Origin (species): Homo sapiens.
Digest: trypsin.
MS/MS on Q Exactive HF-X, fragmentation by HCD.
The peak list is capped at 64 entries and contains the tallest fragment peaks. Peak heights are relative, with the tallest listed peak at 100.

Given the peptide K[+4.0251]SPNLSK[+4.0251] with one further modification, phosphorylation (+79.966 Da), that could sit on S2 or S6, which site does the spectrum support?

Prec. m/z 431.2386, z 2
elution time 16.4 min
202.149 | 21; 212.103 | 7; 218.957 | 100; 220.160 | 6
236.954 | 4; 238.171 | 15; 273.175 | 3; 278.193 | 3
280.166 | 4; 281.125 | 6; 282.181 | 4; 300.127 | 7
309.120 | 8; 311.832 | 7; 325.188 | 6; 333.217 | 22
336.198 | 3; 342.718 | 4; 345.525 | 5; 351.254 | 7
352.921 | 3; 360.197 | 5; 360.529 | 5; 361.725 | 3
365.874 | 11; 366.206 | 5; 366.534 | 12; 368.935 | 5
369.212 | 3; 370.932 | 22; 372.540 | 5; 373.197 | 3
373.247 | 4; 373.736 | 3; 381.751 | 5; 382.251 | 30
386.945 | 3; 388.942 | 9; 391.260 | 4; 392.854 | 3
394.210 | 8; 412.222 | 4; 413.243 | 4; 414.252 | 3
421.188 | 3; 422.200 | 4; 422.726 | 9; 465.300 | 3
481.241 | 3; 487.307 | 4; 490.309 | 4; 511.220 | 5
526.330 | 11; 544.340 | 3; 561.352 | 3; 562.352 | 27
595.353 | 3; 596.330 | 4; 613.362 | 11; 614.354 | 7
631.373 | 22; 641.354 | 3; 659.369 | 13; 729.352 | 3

The answer is S2, corresponding to K[+4.0251]S[+79.9663]PNLSK[+4.0251]. S2 fits y2+ at 238.171, y3+ at 351.254 and y5+ at 562.352; the alternative, S6, fails to.

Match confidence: 99%
Peak annotations: 202.149 b2-H3PO4+, 220.160 y2-H2O+, 238.171 y2+, 300.127 b2+, 325.188 internal-PNL, 351.254 y3+, 382.251 precursor-H3PO4++, 412.222 internal-PNLS, 413.243 b4-H3PO4+, 422.726 precursor-NH3++, 465.300 y4+, 511.220 b4+, 526.330 b5-H3PO4+, 544.340 y5-H2O+, 562.352 y5+, 613.362 b6-H3PO4+, 631.373 y6-H3PO4+, 729.352 y6+